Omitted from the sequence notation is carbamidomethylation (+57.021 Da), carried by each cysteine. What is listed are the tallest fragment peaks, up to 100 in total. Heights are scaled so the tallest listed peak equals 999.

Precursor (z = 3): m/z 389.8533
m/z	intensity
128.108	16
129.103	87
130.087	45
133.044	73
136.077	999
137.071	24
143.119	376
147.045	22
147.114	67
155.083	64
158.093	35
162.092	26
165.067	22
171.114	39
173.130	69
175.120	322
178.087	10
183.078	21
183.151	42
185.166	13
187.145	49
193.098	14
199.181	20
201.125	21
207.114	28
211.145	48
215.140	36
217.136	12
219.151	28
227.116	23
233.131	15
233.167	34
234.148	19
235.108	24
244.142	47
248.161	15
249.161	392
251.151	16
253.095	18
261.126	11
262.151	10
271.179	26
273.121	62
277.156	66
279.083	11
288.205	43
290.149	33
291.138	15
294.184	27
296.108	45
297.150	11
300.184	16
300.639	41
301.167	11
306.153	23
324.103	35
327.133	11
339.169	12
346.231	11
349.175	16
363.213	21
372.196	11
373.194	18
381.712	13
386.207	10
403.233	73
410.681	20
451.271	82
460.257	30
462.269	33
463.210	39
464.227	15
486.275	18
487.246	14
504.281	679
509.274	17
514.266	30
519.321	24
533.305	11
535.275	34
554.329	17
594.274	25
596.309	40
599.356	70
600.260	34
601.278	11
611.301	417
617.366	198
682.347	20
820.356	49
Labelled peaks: 175.12 [y1] | 463.21 [y3] | 300.64 [y4²⁺] | 820.36 [y6] | 410.68 [y6²⁺] | 235.11 [b2] | 158.09 [y1-NH3] | 207.11 [a2] | 133.04 [immonium C(cam)] | 136.08 [immonium Y]
Candidates:
* FSLGYHQCR	probable
Explained intensity: 28%
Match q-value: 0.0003
Neutral mass: 1166.538 Da
Order not shown by the fragments: F1-S2, G4-Y5, Q7-C8

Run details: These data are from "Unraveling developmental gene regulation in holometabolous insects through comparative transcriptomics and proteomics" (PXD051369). Derived from Bombyx mori. The sample: material: whole animal; time: egg, freshly laid (white); stage: egg. Digestion protease: trypsin. MS2 spectra: HCD, acquired on Orbitrap Exploris 480.